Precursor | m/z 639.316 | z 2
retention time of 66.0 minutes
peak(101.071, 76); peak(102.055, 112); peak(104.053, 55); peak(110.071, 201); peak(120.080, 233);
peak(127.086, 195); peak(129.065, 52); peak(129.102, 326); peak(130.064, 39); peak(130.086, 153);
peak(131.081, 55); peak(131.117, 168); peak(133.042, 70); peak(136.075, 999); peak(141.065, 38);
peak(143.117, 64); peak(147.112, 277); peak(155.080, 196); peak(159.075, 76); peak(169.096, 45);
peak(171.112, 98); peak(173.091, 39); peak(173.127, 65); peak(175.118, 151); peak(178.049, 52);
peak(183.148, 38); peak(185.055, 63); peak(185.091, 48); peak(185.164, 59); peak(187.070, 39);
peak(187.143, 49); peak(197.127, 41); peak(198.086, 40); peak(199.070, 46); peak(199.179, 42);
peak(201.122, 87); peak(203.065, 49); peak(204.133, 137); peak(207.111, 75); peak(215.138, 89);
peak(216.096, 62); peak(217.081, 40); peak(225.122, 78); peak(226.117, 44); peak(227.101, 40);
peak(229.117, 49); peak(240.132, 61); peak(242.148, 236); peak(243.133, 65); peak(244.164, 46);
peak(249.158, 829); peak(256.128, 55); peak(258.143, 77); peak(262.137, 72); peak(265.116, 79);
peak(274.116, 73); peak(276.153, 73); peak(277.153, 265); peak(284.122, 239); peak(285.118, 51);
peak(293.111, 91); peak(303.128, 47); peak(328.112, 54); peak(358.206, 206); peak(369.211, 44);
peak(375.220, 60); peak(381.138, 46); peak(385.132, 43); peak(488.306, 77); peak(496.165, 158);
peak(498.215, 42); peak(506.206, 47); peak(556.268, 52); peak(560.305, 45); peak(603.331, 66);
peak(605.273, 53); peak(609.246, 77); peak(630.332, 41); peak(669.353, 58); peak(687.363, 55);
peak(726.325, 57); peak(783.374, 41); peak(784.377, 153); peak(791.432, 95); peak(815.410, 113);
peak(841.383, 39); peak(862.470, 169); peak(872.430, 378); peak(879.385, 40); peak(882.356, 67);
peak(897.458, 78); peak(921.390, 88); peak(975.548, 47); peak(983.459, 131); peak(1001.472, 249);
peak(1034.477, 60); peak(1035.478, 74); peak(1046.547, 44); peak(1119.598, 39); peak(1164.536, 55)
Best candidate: LYEGPDDLVEK [99%]
PTMs: none; Calculated mass: 1276.6187 Da; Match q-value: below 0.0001; Protein's organism: Sparus aurata
Matched peaks:
102.055	immonium E
129.102	y(1)-H2O+
130.086	y(1)-NH3+
136.075	immonium Y
147.112	y(1)+
249.158	a(2)+
258.143	y(2)-H2O+
276.153	y(2)+
277.153	b(2)+
284.122	int(EGP)
328.112	int(PDD)
375.220	y(3)+
385.132	int(GPDD)
488.306	y(4)+
603.331	y(5)+
815.410	y(7)+
872.430	y(8)+
983.459	y(9)-H2O+
1001.472	y(9)+
1164.536	y(10)+

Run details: Source organism: Sparus aurata. The sample: material: skin mucus; treatment: hypoxia. The peptides come from proteins digested with trypsin. Analysis was carried out on Q Exactive.